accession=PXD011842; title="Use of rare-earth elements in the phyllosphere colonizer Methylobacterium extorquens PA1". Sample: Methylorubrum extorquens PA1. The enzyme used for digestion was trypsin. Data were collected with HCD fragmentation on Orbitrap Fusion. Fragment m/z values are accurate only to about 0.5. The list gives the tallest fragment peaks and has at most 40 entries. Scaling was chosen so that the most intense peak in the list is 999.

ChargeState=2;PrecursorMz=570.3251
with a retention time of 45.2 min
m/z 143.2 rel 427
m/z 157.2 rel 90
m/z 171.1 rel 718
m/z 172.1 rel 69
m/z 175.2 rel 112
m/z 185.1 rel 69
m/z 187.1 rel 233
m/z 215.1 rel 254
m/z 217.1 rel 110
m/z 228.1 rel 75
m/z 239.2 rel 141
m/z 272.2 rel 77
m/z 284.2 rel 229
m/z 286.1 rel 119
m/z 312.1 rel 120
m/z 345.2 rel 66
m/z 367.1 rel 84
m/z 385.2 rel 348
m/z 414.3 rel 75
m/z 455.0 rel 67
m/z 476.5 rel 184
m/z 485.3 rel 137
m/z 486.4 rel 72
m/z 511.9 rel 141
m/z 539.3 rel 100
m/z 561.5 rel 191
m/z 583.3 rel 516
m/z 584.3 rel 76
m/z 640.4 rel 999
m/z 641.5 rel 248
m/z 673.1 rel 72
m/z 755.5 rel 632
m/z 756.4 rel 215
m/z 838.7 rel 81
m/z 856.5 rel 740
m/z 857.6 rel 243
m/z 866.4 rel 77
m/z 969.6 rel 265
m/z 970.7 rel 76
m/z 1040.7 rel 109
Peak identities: y1 +R (175.2), y4 +TPI (486.4), y5 +P (583.3), y6 +G (640.4), y7 +D (755.5), y8 +T (856.5), y9 +L (969.6), y9(2+) (485.3), y10 +A (1040.7), b2 +VA (171.1), b3 +L (284.2), y1-H2O (157.2), y9-H2O(2+) (476.5), y10-H2O(2+) (511.9), b6-H2O (539.3), a2 (143.2), y3 or b4 (385.2), parent-H2O(2+) (561.5), y5 13C (584.3), y6 13C (641.5), y7 13C (756.4), y8 13C (857.6), y9 13C (970.7)
Best match: VALTDGPTPIR
Probability: 99%
Modified residues: none
Precursor mass error: +0.9 ppm
Intensity explained: 79%
Backbone bonds with an ion: 8 of 10
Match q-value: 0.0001
Residues the ladder does not order: T8-I10